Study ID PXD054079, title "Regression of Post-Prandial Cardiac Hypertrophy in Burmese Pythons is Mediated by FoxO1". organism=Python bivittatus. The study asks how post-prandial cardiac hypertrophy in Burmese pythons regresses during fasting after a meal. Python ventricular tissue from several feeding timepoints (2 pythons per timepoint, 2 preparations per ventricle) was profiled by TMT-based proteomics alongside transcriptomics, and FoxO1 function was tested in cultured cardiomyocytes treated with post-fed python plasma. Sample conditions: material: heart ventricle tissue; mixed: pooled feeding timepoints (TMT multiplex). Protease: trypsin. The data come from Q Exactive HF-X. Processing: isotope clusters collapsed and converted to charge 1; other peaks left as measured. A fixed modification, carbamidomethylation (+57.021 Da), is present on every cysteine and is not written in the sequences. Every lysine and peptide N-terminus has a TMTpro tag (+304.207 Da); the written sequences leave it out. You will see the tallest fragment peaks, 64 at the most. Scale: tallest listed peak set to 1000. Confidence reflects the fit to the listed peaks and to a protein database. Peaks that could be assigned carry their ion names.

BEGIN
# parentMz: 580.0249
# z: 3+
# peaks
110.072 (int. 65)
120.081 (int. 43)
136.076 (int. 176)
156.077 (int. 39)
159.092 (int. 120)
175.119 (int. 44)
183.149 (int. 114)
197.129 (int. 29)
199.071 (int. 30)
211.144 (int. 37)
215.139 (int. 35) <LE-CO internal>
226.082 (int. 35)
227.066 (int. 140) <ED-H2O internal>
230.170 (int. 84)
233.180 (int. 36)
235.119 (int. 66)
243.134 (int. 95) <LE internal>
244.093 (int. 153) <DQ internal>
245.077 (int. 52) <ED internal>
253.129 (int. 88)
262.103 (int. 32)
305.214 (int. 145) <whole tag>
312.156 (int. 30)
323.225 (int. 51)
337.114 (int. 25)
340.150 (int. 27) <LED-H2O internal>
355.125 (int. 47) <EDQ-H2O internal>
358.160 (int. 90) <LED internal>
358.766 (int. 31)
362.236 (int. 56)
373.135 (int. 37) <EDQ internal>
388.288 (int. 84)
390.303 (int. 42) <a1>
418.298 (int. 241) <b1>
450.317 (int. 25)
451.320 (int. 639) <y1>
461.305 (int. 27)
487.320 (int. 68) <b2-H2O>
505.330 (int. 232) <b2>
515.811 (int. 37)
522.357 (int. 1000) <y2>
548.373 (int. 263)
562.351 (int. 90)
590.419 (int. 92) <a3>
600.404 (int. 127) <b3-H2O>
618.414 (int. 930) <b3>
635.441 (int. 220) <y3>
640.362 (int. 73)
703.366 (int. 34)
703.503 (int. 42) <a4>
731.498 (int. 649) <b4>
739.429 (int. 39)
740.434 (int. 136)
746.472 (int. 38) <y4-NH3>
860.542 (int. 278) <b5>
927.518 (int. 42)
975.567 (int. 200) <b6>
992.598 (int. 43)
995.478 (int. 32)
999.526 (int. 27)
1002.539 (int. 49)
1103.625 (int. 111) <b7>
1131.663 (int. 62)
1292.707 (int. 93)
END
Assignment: ISLLEDQLAK
Confidence: 99%
Could also be: nothing close
Modifications: only the fixed ones
Chemical formula: C66[13C]14H138N14[15N]4O23
Monoisotopic mass: 1737.0533 Da
Error: -0.3 ppm
Intensity explained: 71%
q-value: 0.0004
Protein: Nuclear mitotic apparatus protein 1 isoform X1 (NUMA1, A0A9F5J818)
Observed mass: 1737.053 Da
Stretches of unproven order: none